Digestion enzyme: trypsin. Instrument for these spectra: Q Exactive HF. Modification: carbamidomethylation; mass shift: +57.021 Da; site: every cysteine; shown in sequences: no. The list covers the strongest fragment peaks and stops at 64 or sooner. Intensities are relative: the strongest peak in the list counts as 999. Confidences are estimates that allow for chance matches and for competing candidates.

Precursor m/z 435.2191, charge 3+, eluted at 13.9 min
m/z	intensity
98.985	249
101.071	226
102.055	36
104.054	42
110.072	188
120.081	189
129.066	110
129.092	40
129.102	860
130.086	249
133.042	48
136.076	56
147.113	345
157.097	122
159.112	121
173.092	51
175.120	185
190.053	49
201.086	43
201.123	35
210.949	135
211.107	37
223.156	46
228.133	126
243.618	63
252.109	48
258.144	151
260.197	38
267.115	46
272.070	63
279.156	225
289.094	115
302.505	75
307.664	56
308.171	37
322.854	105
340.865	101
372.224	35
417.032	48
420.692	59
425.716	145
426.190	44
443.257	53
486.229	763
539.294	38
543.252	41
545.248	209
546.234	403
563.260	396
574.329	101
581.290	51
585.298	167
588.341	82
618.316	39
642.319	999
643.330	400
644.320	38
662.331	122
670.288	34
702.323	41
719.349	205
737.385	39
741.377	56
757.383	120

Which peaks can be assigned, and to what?
101.071: Imm-Q; 120.081: b2-NH3(2+); 129.102: y1-H2O; 130.086: y1-NH3; 133.042: Imm-C(cam); 147.113: y1; 157.097: int. VG; 228.133: int. VQ; 243.618: b4(2+); 258.144: y2-NH3; 289.094: int. QC; 486.229: b4; 545.248: y4-H2O; 546.234: y4-NH3; 563.260: y4; 585.298: b5; 642.319: b6; 662.331: y5; 702.323: y6-NH3; 719.349: y6

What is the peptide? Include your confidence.
VRDDVGVQCQK
Match confidence: 99%

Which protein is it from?
DNA replication licensing factor MCM6 (A0A7M7GD68), residues 13 to 23.